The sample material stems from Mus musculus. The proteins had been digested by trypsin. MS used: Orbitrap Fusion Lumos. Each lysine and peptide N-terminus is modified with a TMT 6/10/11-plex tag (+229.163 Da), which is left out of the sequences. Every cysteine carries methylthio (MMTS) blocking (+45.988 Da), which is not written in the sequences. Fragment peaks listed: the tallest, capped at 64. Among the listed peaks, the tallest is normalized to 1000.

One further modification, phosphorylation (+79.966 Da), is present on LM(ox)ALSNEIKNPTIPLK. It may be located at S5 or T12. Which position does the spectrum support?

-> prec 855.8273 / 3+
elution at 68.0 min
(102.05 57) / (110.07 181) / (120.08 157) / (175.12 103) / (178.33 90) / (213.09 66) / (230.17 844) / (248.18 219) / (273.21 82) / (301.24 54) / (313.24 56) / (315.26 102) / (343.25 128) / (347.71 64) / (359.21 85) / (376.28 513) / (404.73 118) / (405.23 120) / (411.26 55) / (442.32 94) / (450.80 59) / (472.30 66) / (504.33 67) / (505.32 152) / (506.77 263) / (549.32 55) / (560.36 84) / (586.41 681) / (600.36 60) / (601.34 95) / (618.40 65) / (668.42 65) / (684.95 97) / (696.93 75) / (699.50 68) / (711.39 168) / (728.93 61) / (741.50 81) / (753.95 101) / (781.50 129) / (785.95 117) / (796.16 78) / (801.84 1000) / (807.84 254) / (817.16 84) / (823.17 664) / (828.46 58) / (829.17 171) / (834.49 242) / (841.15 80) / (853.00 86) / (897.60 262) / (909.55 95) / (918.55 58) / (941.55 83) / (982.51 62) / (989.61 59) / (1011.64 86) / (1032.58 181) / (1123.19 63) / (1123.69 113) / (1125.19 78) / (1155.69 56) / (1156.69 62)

The assignment to S5 agrees with y8^2+ at 684.95, y6 at 897.60 and y7 at 1011.64, while the assignment to T12 does not. The modification is assigned to S5: LM(ox)ALS(ph)NEIKNPTIPLK.

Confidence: 0.99
Marked peaks: 102.05 imm. E | 230.17 tag ion | 315.26 a1 | 343.25 b1 | 376.28 y1 | 586.41 y3 | 684.95 y8^2+ | 699.50 y4 | 728.93 b9-98^2+ | 741.50 y9^2+ | 785.95 b10-98^2+ | 823.17 prec-98^3+ | 834.49 prec-64^3+ | 897.60 y6 | 941.55 b13-98^2+ | 989.61 y14-98^2+ | 1011.64 y7